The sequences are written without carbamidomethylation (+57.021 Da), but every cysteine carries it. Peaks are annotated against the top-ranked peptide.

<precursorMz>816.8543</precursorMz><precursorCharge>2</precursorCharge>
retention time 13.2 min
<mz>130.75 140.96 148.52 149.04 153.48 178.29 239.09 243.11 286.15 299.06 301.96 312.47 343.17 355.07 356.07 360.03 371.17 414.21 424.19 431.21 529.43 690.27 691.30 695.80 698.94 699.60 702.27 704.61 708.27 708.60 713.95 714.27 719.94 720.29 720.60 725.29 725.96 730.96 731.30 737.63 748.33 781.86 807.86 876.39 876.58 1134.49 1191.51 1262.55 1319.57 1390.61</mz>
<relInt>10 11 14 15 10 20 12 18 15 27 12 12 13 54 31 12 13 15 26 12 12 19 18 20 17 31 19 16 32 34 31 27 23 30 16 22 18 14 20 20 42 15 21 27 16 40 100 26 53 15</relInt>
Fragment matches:
ion	m/z
y10	748.33
y12	876.39
y16	1134.49
y17	1191.51
y18	1262.55
y19	1319.57
y20	1390.61
y20^2	695.80
b4	243.11
b6	371.17
y10-17	731.30
b7-18	424.19
a6	343.17
precursor-18^2	807.86
Interpretation: GGGAAGAGGGGSGAGGGSGGSGGR
Estimated confidence: 0.90
Modified residues: none
Molecular formula: C59H97N27O28
Monoisotopic mass: 1631.6996 Da
Precursor error: -3.4 ppm
Cleavages seen: 7 of 23
From protein: Kelch domain-containing protein 10 (KLHDC10, Q6PID8)
Protein positions: 14-37
Measured neutral mass: 1631.694 Da

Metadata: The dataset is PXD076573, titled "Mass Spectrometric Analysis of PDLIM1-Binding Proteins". The sample was prepared from Homo sapiens. Cleaved with trypsin. Acquisition details: instrument LTQ Orbitrap Elite, fragmentation HCD.